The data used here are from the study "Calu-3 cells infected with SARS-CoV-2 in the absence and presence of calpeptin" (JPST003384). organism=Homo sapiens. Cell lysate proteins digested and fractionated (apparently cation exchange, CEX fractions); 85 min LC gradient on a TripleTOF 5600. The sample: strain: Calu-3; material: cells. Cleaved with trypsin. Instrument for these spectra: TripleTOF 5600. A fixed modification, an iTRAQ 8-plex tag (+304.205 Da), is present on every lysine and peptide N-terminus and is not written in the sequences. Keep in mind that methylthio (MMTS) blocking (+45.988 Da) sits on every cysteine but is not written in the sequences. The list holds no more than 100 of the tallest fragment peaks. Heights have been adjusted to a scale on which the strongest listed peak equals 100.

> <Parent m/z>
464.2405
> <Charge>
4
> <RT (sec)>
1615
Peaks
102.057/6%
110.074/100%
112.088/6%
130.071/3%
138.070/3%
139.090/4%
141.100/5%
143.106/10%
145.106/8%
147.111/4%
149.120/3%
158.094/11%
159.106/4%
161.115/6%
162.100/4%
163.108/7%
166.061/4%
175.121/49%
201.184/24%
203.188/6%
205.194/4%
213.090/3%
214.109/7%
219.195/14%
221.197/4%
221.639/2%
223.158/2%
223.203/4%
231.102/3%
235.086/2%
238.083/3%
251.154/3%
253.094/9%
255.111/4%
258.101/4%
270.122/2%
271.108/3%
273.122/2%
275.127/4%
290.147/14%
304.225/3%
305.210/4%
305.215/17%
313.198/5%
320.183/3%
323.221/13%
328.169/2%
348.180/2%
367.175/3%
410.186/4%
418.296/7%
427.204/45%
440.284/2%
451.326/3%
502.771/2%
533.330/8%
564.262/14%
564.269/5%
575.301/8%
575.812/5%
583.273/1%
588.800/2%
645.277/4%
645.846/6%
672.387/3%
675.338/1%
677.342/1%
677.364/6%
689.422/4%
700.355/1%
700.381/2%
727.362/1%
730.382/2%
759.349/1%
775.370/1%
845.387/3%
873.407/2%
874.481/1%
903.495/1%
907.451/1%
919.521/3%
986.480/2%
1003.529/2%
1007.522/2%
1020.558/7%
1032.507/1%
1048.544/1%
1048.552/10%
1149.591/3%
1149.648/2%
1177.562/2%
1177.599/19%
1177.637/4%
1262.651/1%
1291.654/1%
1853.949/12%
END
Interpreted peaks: y1 175.12; y2 290.15; y3 427.20; y3++ 214.11; y4 564.26; y5 677.34; y9++ 583.27; b1 418.30; b2 533.33; b3 689.42; b5 919.52; b6 1048.55; b7 1177.60; b8++ 645.85; y1-NH3 158.09; y2-NH3 273.12; y3-NH3 410.19; b3-NH3 672.39; a6 1020.56; prec 1853.95; internal-HD 253.09; internal-HH 275.13; imm(H) 110.07; imm(R-NH3) 112.09; intact tag 305.21
Leading candidate: LDRETEELHHDR, probability 99%
Molecular formula: C70[13C]7H124N25[15N]O27 | Calculated monoisotopic mass: 1852.9334 Da | Precursor mass error: -0.3 ppm | Share of listed intensity explained: 55% | Bonds covered: 10 of 11 | Neutral mass: 1852.933 Da